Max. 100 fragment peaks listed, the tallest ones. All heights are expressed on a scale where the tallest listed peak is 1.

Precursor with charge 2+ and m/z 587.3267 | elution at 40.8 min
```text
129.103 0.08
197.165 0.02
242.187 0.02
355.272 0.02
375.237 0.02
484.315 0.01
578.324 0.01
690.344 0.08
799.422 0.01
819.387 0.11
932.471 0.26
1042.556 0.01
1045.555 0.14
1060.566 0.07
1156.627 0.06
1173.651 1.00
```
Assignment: KLLEGEESRL (prob. 0.80); or KLLEGEESRI (prob. 0.20)
Neutral mass: 1172.639 Da
Peak annotations (first sequence):
* 1173.65 = p
* 932.47 = y8
* 1045.56 = y9
* 819.39 = y7
* 690.34 = y6
* 375.24 = y3
* 242.19 = b2
* 355.27 = b3
* 1042.56 = b9
* 799.42 = b7
* 578.32 = p-H2O 2+
* 484.32 = b4

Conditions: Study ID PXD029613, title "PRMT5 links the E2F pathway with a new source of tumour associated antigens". Organism of origin: Homo sapiens. Which protease was used? None; the peptides were measured undigested. Instrument of acquisition: Orbitrap Fusion Lumos.